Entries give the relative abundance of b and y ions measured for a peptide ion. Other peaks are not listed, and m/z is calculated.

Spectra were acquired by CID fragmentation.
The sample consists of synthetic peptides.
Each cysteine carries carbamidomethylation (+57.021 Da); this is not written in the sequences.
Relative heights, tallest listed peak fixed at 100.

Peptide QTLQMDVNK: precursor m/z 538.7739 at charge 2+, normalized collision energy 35
230.114:8 <b2>
261.156:27 <y2>
343.198:11 <b3>
360.224:23 <y3>
367.679:12 <y6++>
424.221:22 <y7++>
471.256:4 <b4>
475.251:82 <y4>
602.297:5 <b5>
606.292:100 <y5>
717.324:14 <b6>
734.350:30 <y6>
816.392:7 <b7>
847.434:31 <y7>
930.435:7 <b8>
948.482:3 <y8>

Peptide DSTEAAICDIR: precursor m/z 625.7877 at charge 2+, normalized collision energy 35
203.066:1 <b2>
288.203:14 <y2>
304.114:2 <b3>
374.195:8 <y6++>
403.230:22 <y3>
433.157:12 <b4>
474.234:2 <y8++>
504.194:26 <b5>
524.758:27 <y9++>
563.261:100 <y4>
568.274:1 <y10++>
575.231:42 <b6>
676.345:82 <y5>
688.315:51 <b7>
747.382:74 <y6>
818.419:56 <y7>
848.345:14 <b8>
947.461:13 <y8>
963.372:11 <b9>
1048.509:3 <y9>
1076.456:22 <b10>

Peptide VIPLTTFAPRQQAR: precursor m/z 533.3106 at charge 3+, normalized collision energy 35
175.119:1 <y1>
187.611:1 <y3++>
213.160:14 <b2>
246.156:1 <y2>
251.640:1 <y4++>
310.213:1 <b3>
329.691:1 <y5++>
374.215:1 <y3>
378.217:1 <y6++>
413.736:1 <y7++>
423.297:1 <b4>
487.270:1 <y8++>
502.273:1 <y4>
524.344:3 <b5>
537.794:1 <y9++>
548.829:1 <b10++>
588.318:3 <y10++>
625.392:1 <b6>
644.860:1 <y11++>
693.386:100 <y12++>
712.406:1 <b13++>
749.928:1 <y13++>
755.427:1 <y6>
772.460:1 <b7>
826.464:1 <y7>
843.497:1 <b8>
973.533:1 <y8>
1074.580:1 <y9>

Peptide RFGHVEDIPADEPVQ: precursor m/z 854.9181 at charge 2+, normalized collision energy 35
246.145:1 <y2>
304.177:1 <b2>
343.198:14 <y3>
361.198:1 <b3>
421.201:1 <b7++>
472.240:5 <y4>
477.743:1 <b8++>
498.257:3 <b4>
526.270:1 <b9++>
561.788:1 <b10++>
587.267:1 <y5>
597.326:6 <b5>
619.302:7 <b11++>
658.304:1 <y6>
674.823:1 <y12++>
683.823:11 <b12++>
703.333:1 <y13++>
726.368:5 <b6>
732.349:17 <b13++>
755.357:78 <y7>
781.884:61 <b14++>
841.395:15 <b7>
868.441:6 <y8>
954.479:100 <b8>
983.468:1 <y9>
1051.532:2 <b9>
1112.511:2 <y10>
1122.569:8 <b10>
1211.579:1 <y11>
1237.596:24 <b11>
1348.638:1 <y12>
1366.639:42 <b12>
1405.659:1 <y13>
1463.691:1 <b13>
1552.728:1 <y14>
1562.760:3 <b14>

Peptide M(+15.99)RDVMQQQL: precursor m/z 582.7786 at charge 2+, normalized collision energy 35
260.160:8 <y2>
304.144:2 <b2>
325.143:1 <b5++>
388.219:9 <y3>
389.173:6 <b6++>
419.171:1 <b3>
453.202:19 <b7++>
509.261:5 <y8++>
516.278:12 <y4>
517.231:100 <b8++>
518.239:17 <b4>
647.318:8 <y5>
649.280:27 <b5>
746.387:1 <y6>
777.338:33 <b6>
861.413:2 <y7>
905.397:24 <b7>
1017.515:1 <y8>
1033.455:1 <b8>

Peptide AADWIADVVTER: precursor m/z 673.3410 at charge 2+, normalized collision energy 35
258.108:3 <b3>
304.162:4 <y2>
395.209:1 <y7++>
405.209:27 <y3>
444.188:14 <b4>
451.751:1 <y8++>
504.278:25 <y4>
544.790:3 <y9++>
557.272:41 <b5>
602.304:5 <y10++>
603.346:10 <y5>
628.309:17 <b6>
637.822:1 <y11++>
718.373:32 <y6>
743.336:5 <b7>
789.410:100 <y7>
842.404:15 <b8>
902.494:38 <y8>
941.473:23 <b9>
1042.520:3 <b10>
1088.573:5 <y9>
1171.563:1 <b11>
1203.600:3 <y10>

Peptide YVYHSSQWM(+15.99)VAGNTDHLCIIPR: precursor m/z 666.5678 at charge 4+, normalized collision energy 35
263.139:1 <b2>
272.172:1 <y2>
282.134:1 <b4++>
303.509:1 <y7+++>
329.689:1 <y5++>
369.166:3 <b6++>
375.534:2 <y9+++>
385.256:3 <y3>
386.231:1 <y6++>
413.549:1 <y10+++>
426.202:1 <b3>
432.556:3 <y11+++>
454.760:1 <y7++>
489.258:3 <y13+++>
498.340:3 <y4>
512.274:7 <y8++>
526.235:7 <b8++>
538.269:12 <y14+++>
562.798:1 <y9++>
563.261:2 <b4>
599.753:38 <b9++>
600.296:39 <y15+++>
619.819:15 <y10++>
631.606:4 <b16+++>
648.330:100 <y11++>
649.287:64 <b10++>
658.370:14 <y5>
683.848:86 <y12++>
684.806:33 <b11++>
713.316:6 <b12++>
722.644:1 <b18+++>
733.383:66 <y13++>
737.325:3 <b6>
746.690:4 <y19+++>
760.338:2 <b19+++>
801.044:13 <y20+++>
806.900:18 <y14++>
820.862:2 <b14++>
830.384:1 <b21+++>
834.067:3 <y21+++>
865.384:13 <b7>
878.375:3 <b15++>
899.940:7 <y15++>
908.513:2 <y7>
946.905:2 <b16++>
963.969:1 <y16++>
1023.540:2 <y8>
1051.463:5 <b8>
1083.462:1 <b18++>
1119.531:1 <y19++>
1124.588:1 <y9>
1198.499:4 <b9>
1238.631:1 <y10>
1297.567:1 <b10>

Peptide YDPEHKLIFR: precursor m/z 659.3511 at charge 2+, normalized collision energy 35
279.098:1 <b2>
322.187:2 <y2>
376.150:1 <b3>
407.258:10 <y6++>
435.271:3 <y3>
442.219:1 <b7++>
471.780:1 <y7++>
498.761:1 <b8++>
505.193:1 <b4>
520.306:100 <y8++>
548.355:6 <y4>
572.295:1 <b9++>
577.819:2 <y9++>
642.252:2 <b5>
676.450:6 <y5>
770.347:1 <b6>
813.509:7 <y6>
883.431:1 <b7>
942.552:1 <y7>
996.515:2 <b8>
1039.605:2 <y8>
1143.583:1 <b9>
1154.632:1 <y9>

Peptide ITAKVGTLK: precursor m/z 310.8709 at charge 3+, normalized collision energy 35
147.113:1 <y1>
181.126:1 <y3++>
207.639:1 <b4++>
209.637:1 <y4++>
215.139:9 <b2>
257.173:1 <b5++>
259.171:1 <y5++>
260.197:1 <y2>
285.684:1 <b6++>
286.176:1 <b3>
323.218:1 <y6++>
336.208:1 <b7++>
358.737:41 <y7++>
361.245:1 <y3>
392.750:1 <b8++>
409.261:100 <y8++>
414.271:14 <b4>
418.266:1 <y4>
513.340:1 <b5>
517.334:2 <y5>
570.361:1 <b6>
645.429:1 <y6>
671.409:1 <b7>
716.466:1 <y7>

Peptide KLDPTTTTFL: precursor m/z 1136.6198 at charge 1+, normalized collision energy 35
357.213:3 <b3>
380.218:1 <y3>
454.266:1 <b4>
481.266:1 <y4>
555.314:6 <b5>
582.313:3 <y5>
656.361:11 <b6>
683.361:1 <y6>
757.409:21 <b7>
780.414:100 <y7>
858.457:33 <b8>
895.441:6 <y8>
1005.525:85 <b9>
1008.525:4 <y9>

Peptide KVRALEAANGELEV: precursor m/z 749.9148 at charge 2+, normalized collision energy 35
228.171:6 <b2>
247.129:1 <y2>
360.213:3 <y3>
384.272:5 <b3>
420.259:3 <b8++>
455.309:11 <b4>
477.280:6 <b9++>
489.255:9 <y4>
505.791:6 <b10++>
546.277:1 <y5>
568.393:4 <b5>
570.312:17 <b11++>
626.854:25 <b12++>
636.333:8 <y12++>
660.320:6 <y6>
691.375:71 <b13++>
697.436:26 <b6>
731.357:100 <y7>
768.473:8 <b7>
802.394:3 <y8>
839.510:11 <b8>
931.437:3 <y9>
953.553:16 <b9>
1010.574:4 <b10>
1044.521:2 <y10>
1115.558:1 <y11>
1139.617:10 <b11>
1252.701:7 <b12>
1271.659:6 <y12>
1370.727:5 <y13>
1381.743:1 <b13>

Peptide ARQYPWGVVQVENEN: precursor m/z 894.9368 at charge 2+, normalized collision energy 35
262.103:1 <y2>
356.204:4 <b3>
376.146:6 <y3>
430.214:1 <b7++>
479.748:2 <b8++>
505.189:12 <y4>
519.267:40 <b4>
529.283:1 <b9++>
593.312:2 <b10++>
604.257:19 <y5>
616.320:2 <b5>
707.367:10 <b12++>
732.316:33 <y6>
764.389:17 <b13++>
802.399:34 <b6>
828.910:100 <b14++>
831.384:36 <y7>
859.418:10 <y14++>
859.421:10 <b7>
930.453:6 <y8>
958.489:71 <b8>
987.474:16 <y9>
1057.558:69 <b9>
1173.553:3 <y10>
1185.616:43 <b10>
1270.606:45 <y11>
1284.685:62 <b11>
1413.727:27 <b12>
1433.670:3 <y12>
1527.770:5 <b13>
1561.728:20 <y13>
1656.813:1 <b14>